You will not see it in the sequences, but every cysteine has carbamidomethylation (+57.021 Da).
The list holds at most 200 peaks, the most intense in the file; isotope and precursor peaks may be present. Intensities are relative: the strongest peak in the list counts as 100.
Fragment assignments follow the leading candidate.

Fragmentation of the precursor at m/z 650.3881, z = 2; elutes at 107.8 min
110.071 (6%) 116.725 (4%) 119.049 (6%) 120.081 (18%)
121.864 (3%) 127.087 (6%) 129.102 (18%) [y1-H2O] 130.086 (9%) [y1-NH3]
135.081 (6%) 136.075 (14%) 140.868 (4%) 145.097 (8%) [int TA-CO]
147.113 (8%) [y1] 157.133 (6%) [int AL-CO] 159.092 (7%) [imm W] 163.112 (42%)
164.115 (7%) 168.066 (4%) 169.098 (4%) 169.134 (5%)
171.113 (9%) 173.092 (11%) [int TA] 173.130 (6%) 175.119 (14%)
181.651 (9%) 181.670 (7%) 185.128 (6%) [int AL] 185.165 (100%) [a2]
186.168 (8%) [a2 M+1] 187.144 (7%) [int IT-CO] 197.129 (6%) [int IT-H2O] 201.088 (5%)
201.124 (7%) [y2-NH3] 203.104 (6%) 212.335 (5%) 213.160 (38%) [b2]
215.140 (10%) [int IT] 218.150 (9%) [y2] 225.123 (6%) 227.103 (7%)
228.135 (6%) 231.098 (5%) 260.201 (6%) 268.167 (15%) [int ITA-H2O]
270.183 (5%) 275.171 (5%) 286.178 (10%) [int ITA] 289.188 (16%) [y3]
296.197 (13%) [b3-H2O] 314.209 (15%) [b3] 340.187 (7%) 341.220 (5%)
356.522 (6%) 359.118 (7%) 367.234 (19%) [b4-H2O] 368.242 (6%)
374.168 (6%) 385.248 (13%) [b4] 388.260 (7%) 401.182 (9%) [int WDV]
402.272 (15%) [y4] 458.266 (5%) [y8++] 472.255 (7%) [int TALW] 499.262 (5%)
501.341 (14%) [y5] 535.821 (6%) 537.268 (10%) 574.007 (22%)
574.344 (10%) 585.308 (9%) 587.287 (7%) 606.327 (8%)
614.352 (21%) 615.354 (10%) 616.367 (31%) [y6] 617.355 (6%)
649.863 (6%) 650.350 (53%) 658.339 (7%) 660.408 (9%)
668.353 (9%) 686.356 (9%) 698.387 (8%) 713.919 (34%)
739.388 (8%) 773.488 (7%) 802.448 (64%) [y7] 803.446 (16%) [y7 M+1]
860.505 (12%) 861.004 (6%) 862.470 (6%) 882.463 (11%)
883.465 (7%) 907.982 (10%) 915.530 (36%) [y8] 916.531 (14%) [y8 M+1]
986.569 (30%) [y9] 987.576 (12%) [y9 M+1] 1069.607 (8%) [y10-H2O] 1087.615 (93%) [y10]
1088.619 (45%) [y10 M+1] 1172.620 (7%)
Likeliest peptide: VITALWDVIAAK
Probability: 99%
Mods: none
Intensity explained: 56%
Backbone bonds with an ion: 10 of 11
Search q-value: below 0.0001
Protein: Probable acyl-CoA dehydrogenase FadE4 (fadE4, P96414)
Protein positions: 340-351
Measured neutral mass: 1298.762 Da
Residues the ladder does not order: V1-I2

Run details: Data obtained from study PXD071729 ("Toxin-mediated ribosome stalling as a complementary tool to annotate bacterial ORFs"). The sample was obtained from Mycobacterium tuberculosis H37Rv. The peptides come from proteins digested with trypsin. Note that the instrument was Orbitrap Eclipse.